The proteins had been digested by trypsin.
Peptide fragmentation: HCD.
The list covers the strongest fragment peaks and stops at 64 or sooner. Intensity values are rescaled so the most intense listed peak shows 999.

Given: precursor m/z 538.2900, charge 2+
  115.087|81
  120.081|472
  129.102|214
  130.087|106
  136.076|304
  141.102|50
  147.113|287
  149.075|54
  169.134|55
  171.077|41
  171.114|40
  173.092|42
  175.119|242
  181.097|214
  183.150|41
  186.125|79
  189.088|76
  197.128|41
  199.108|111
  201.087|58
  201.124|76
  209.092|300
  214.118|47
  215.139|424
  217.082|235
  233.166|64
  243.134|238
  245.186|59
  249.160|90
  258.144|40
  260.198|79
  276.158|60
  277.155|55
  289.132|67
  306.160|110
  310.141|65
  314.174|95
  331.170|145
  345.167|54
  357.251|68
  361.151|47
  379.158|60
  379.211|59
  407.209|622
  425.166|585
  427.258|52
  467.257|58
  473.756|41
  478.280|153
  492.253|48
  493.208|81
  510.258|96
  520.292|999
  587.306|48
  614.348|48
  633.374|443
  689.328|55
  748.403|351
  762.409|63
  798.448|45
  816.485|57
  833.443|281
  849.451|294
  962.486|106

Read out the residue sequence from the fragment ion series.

The precursor's neutral mass is 1074.565 Da, given m/z 538.2900 and charge 2+.

y series, C-terminal residue first, counted from water plus a proton (19.018):
y1 147.113: +128.095 = K
y2 276.158: +129.045 = E
y ion 633.374: +357.216 = residues left unassigned
y ion 762.409: +129.035 = E
y ion 833.443: +71.034 = A
y ion 962.486: +129.043 = E
Remainder from the last y ion to MH+: 113.09 = L/I

Take a proton (1.007) as the start and read the b series from the N-terminus:
b2 243.134: +242.127 = a gap that may be E + L/I, or K + N (this step gives no order)
b3 314.174: +71.040 = A

These steps get as far as LEAE[357.216]EK, leaving the gaps open. Each L may be isoleucine.

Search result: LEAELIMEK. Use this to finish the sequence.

LIM accounts for the 357.216 gap (calc. 357.209).
The peptide's calculated mass is 1074.563 Da.

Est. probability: 99%
Interpreted peaks: 147.113: y1+; 276.158: y2+; 633.374: y5+; 762.409: y6+; 833.443: y7+; 962.486: y8+; 243.134: b2+; 314.174: b3+; 129.102: y1-H2O+; 130.087: y1-NH3+; 258.144: y2-H2O+; 215.139: a2+; 427.258: internal AELI
Likely interfering peptide: EPTDILTMR, charge 2, m/z 538.28; its peaks: 175.119: y1+; 306.160: y2+; 407.209: y3+; 520.292: y4+; 748.403: y6+; 849.451: y7+